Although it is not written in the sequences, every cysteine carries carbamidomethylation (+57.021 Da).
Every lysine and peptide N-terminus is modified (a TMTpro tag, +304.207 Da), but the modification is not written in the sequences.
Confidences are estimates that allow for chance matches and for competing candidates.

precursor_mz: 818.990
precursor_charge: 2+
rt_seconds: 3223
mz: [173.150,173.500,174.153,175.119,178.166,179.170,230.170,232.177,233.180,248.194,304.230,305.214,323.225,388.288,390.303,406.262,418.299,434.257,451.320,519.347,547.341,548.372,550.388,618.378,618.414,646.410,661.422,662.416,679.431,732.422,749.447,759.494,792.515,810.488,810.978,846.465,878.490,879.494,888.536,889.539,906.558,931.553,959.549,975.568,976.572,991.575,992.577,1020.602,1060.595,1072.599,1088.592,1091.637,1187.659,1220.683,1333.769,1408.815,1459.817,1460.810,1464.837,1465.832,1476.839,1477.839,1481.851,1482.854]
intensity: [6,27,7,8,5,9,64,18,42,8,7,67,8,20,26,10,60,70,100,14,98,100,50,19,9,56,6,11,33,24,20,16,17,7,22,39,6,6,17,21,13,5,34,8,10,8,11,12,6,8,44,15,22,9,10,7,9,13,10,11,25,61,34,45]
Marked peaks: 451.320: y_1, 548.372: y_2, 662.416: y_3, 749.447: y_4, 878.490: y_5, 991.575: y_6, 434.257: b_1, 547.341: b_2, 646.410: b_3, 759.494: b_4, 888.536: b_5, 975.568: b_6, 732.422: y_4-NH3, 406.262: a_1, 519.347: a_2, 618.414: a_3, 305.214: intact tag, 879.494: y_5 isotope
Plausible peptides:
1) ELVLESNPK: 99%
PTMs: only the fixed ones | Elemental formula: C61[13C]14H127N13[15N]4O22 | Calculated mass: 1635.9693 Da | Bond coverage: 8 of 8 | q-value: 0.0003 | Neutral mass: 1635.965 Da | Residues the ladder does not order: none
Probable second peptide in the scan: LEANNLEVK/2 at m/z 819.49, with 550.388: y_2, 618.378: b_3, 679.431: y_3, 792.515: y_4, 846.465: b_5, 906.558: y_5, 959.549: b_6, 1020.602: y_6, 1088.592: b_7, 1091.637: y_7, 1187.659: b_8, 1220.683: y_8

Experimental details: The analysed material came from Rattus norvegicus. Recorded for this sample: material: whole brain. Peptides were generated by digestion with trypsin. Measured on Orbitrap Fusion (HCD).